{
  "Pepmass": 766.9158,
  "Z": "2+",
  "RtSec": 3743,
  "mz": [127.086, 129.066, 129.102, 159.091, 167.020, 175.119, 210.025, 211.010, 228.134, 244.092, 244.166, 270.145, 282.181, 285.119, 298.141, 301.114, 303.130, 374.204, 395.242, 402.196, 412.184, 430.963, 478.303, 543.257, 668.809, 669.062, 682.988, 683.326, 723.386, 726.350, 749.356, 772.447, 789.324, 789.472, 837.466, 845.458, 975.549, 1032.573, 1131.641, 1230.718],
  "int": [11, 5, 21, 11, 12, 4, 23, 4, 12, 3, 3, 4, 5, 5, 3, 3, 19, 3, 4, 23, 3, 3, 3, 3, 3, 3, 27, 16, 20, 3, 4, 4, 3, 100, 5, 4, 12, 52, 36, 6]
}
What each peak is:
159.091 → immonium W
175.119 → y1
228.134 → int. QV
285.119 → b3-H2O
303.130 → b3
374.204 → a4
395.242 → y7 2+
402.196 → b4
478.303 → int. PPIGL
726.350 → b7-H2O
772.447 → y7-NH3
789.472 → y7
975.549 → y8
1032.573 → y9
1131.641 → y10
1230.718 → y11
Top hit: SSQVVGWPPIGLHR
Assignment confidence: highly likely
Matched intensity: 61%
Bond coverage: 6 of 13
Neutral mass: 1531.817 Da
Order taken from the database: S1-Q3, P8-H13

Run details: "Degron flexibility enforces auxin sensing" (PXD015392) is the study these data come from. Taxonomy: Arabidopsis thaliana. In vitro reconstitution of auxin-triggered, SCF-TIR1-dependent ubiquitylation of the Arabidopsis AUX/IAA proteins IAA7 and IAA12, analysed by LC-MS to map ubiquitylated lysines. Related experiments use DSBU crosslinking mass spectrometry of TIR1-AUX/IAA complexes with and without auxin. Proteins were proteolysed with trypsin. The spectra were recorded on Q Exactive Plus.